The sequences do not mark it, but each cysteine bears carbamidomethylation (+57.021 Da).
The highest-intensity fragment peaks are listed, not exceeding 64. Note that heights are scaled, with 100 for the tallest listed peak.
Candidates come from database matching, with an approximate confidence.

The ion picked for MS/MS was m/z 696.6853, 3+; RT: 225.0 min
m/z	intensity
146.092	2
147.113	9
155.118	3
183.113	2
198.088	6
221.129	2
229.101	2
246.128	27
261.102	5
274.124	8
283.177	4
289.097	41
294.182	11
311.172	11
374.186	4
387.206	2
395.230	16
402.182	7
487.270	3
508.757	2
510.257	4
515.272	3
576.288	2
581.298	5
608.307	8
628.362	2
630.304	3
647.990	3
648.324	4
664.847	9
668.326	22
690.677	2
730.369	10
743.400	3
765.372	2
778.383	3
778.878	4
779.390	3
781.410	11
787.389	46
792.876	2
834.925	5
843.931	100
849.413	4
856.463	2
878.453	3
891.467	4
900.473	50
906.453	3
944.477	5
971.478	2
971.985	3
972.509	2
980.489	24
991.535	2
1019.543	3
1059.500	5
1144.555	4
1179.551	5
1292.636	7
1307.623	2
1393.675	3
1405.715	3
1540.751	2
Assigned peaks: 147.11 (y1), 246.13 (internal CI-CO), 261.10 (a3), 274.12 (internal CI), 289.10 (b3), 294.18 (y2), 374.19 (a4), 387.21 (internal CIL), 395.23 (y3), 402.18 (b4), 510.26 (y4), 581.30 (y5), 608.31 (y10++), 664.85 (y11++), 668.33 (y6), 690.68 (p-H2O+++), 730.37 (y12++), 778.38 (y13-H2O++), 778.88 (y13-NH3++), 781.41 (y7), 787.39 (y13++), 834.93 (y14-H2O++), 843.93 (y14++), 891.47 (y15-H2O++), 900.47 (y15++), 944.48 (y8), 980.49 (y16++), 1059.50 (y9), 1144.56 (b10), 1307.62 (b11)
Proposed peptide: GACILNMLRDYLSADTFK
Match confidence: 0.90
Formula: C91H146N24O28S2 | Monoisotopic mass: 2087.0180 Da | Precursor mass error: +7.7 ppm | Bond coverage: 16 of 17 | Order not fixed by the main ion series: G1-A2

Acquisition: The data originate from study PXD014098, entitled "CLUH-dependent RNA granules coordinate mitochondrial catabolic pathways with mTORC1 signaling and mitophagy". Source species: Mus musculus. Digested with trypsin. Instrument = Q Exactive; fragmentation = HCD.